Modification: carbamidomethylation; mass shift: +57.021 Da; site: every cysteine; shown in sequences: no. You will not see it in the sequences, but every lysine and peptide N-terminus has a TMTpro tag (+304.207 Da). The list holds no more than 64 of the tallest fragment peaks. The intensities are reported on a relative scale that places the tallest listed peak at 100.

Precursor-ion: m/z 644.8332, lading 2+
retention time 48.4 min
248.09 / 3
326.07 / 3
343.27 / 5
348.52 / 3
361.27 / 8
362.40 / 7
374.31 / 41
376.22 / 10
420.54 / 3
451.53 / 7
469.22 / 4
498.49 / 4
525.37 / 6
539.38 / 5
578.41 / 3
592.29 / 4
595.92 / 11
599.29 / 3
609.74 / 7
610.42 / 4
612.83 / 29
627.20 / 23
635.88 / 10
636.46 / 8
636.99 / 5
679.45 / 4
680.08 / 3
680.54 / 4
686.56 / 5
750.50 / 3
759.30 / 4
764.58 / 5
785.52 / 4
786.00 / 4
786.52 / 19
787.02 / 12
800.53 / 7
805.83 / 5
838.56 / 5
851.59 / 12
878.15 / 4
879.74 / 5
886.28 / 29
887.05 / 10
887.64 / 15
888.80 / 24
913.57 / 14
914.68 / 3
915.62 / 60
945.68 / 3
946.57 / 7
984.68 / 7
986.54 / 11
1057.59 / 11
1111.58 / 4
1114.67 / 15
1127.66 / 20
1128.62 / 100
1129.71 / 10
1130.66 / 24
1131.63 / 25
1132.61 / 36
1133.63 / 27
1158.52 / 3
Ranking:
1) AYFNDAQR, probability 0.99
Mass error: -1.1 ppm
Share of listed intensity explained: 26%
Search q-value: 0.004
From protein: Endoplasmic reticulum chaperone BiP (Hspa5, P20029)
Protein positions: 175-182
Organism: Mus musculus
Cleavage: one end was not made by the enzyme
Residues whose order the peaks leave open: none
Assigned peaks: y3+ +AQR 374.31; y6+ +FND 750.50; y7+ +Y 913.57; b1+ +A 376.22; b2+ +Y 539.38; b3+ +F 686.56; b4+ +N 800.53; b5+ +D 915.62; b6+ +A 986.54; b7+ +Q 1114.67; a5+ 887.64; parent-H2O++ 635.88; y7+ 13C 914.68

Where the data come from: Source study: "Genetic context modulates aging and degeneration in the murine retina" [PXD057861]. Derived from Mus musculus. Cleaved with trypsin. The mass spectrometer used was Orbitrap Eclipse, with CID as the fragmentation method. Fragment tolerance: 0.5 m/z.